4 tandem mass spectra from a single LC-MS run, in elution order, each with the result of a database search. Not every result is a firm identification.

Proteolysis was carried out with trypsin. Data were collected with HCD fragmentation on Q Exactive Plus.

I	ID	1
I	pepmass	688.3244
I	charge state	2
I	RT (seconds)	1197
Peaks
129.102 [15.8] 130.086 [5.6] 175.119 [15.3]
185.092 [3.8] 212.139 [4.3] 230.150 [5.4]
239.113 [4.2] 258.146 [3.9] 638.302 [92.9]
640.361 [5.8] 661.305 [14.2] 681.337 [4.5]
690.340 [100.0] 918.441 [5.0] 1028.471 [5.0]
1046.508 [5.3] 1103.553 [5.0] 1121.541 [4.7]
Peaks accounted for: no assignments
Likeliest peptide: unidentified

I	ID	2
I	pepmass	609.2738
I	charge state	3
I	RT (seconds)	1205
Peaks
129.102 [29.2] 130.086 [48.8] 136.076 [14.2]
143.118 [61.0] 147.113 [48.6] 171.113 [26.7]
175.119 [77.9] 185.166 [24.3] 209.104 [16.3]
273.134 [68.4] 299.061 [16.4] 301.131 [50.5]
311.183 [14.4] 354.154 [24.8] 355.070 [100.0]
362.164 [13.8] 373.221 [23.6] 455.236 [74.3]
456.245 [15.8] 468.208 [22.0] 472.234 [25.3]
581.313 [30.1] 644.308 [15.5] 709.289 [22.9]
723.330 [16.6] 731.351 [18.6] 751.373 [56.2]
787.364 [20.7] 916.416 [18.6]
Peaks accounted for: no assignments
Likeliest peptide: no peptide assigned

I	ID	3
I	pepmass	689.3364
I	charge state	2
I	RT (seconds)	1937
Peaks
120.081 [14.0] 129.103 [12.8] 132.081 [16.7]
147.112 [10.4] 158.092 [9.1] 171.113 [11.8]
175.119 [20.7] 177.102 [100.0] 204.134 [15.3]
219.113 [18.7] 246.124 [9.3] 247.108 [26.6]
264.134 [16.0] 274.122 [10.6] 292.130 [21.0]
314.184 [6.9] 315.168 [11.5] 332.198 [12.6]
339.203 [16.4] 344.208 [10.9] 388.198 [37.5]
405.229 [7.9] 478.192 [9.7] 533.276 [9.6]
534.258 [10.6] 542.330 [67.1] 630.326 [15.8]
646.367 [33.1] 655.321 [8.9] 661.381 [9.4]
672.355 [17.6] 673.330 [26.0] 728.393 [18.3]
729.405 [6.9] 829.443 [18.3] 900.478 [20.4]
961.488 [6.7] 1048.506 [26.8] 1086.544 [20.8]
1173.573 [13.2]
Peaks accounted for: no assignments
Likeliest peptide: unknown

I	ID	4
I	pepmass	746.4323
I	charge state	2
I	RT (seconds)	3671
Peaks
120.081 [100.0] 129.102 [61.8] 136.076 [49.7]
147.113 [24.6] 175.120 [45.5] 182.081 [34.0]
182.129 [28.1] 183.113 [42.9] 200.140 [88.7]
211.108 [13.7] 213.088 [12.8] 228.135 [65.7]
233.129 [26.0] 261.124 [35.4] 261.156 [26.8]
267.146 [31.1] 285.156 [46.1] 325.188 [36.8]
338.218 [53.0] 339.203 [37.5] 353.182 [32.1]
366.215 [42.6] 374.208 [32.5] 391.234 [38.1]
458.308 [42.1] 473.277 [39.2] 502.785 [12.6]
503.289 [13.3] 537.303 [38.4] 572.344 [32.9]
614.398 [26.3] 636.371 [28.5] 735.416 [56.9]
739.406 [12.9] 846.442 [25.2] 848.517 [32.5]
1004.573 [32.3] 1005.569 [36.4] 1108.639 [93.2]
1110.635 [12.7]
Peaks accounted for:
147.113,y(1) +K
261.156,y(2) +N
537.303,y(4) +YL
636.371,y(5) +V
848.517,y(7) +IV
1108.639,y(9) +PY
228.135,b(2) +QV
285.156,b(3) +G
129.102,y(1)-18
211.108,b(2)-17
267.146,b(3)-18
366.215,b(4)-18
200.140,a(2)
374.208,PYI internal
473.277,VPYI internal
572.344,PYIVV internal
136.076,imm Y
Likeliest peptide: QVGVPYIVVYLNK
Match confidence: confident
Order taken from the database: Q1-V2, P5-Y6, I7-V8, Y10-L11